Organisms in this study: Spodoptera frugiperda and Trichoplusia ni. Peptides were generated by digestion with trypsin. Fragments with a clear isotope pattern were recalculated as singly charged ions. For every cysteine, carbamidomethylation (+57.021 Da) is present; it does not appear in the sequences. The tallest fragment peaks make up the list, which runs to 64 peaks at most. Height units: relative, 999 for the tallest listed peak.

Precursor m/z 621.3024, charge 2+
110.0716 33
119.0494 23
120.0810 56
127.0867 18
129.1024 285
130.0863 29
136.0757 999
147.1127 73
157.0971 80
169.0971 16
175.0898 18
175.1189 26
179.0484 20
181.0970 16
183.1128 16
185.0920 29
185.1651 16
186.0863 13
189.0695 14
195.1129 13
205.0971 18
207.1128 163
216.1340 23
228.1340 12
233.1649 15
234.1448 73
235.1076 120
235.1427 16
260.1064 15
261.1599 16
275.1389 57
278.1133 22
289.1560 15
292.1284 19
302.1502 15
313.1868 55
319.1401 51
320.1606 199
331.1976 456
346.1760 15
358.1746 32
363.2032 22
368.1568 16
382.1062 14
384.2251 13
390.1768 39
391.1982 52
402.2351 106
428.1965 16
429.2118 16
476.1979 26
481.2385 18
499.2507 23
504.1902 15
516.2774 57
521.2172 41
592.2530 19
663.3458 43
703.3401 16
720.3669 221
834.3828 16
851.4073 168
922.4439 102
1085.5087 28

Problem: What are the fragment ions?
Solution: 147.11 is y_1 | 234.14 is y_2 | 331.20 is y_3 | 402.24 is y_4 | 516.28 is y_5 | 663.35 is y_6 | 720.37 is y_7 | 851.41 is y_8 | 922.44 is y_9 | 1085.51 is y_10 | 157.10 is b_2 | 320.16 is b_3 | 391.20 is b_4 | 130.09 is y_1-NH3 | 216.13 is y_2-H2O | 313.19 is y_3-H2O | 384.23 is y_4-H2O | 499.25 is y_5-NH3 | 703.34 is y_7-NH3 | 834.38 is y_8-NH3 | 302.15 is b_3-H2O | 129.10 is a_2 | 363.20 is a_4 | 169.10 is int. AP | 185.09 is int. PS | 186.09 is int. NA | 189.07 is int. MG | 205.10 is int. GF | 207.11 is int. YA-CO | 235.11 is int. YA | 260.11 is int. AMG | 319.14 is int. GFN | 390.18 is int. GFNA | 120.08 is Imm-F | 136.08 is Imm-Y

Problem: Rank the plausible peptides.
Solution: GVYAMGFNAPSK, 99%

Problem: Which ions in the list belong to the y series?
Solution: y1, y2, y3, y4, y5, y6, y7, y8, y9 and y10.

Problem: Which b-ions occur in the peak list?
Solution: b2, b3 and b4.